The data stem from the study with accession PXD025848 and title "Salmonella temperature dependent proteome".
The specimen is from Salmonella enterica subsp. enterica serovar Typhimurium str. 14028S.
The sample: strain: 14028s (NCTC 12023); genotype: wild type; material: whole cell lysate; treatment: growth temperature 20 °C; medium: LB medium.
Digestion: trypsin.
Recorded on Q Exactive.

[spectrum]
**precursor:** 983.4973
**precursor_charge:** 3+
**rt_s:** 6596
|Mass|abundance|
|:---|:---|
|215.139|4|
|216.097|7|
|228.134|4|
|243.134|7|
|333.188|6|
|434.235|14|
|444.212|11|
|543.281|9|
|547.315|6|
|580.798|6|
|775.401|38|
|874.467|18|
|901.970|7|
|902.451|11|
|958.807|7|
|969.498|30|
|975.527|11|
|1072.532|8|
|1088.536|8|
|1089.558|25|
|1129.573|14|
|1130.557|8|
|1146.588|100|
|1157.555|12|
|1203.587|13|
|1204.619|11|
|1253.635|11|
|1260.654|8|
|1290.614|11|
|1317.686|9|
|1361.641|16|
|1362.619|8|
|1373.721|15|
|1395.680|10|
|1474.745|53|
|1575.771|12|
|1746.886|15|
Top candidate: SDLGAVQNRFN(deam)SAITNLGNTVNNLTSAR
Conf.: fair, 65%
Other candidates: SDLGAVQN(deam)RFNSAITNLGNTVNNLTSAR (speculative, 25%); SDLGAVQ(deam)NRFNSAITNLGNTVNNLTSAR (speculative, 5%)
Precursor neutral mass: 2947.470 Da
Peaks accounted for, assuming the first: 215.139 = internal IT | 216.097 = internal TN | 228.134 = internal VQ | 333.188 = y3 | 434.235 = y4 | 444.212 = b5 | 543.281 = b6 | 547.315 = y5 | 775.401 = y7 | 874.467 = y8 | 901.970 = b17(2+) | 975.527 = y9 | 1072.532 = y10-17 | 1088.536 = b10 | 1089.558 = y10 | 1129.573 = y11-17 | 1130.557 = y21-18(2+) | 1146.588 = y11 | 1203.587 = b11 | 1290.614 = b12 | 1361.641 = b13 | 1373.721 = y13 | 1474.745 = b14 | 1575.771 = b15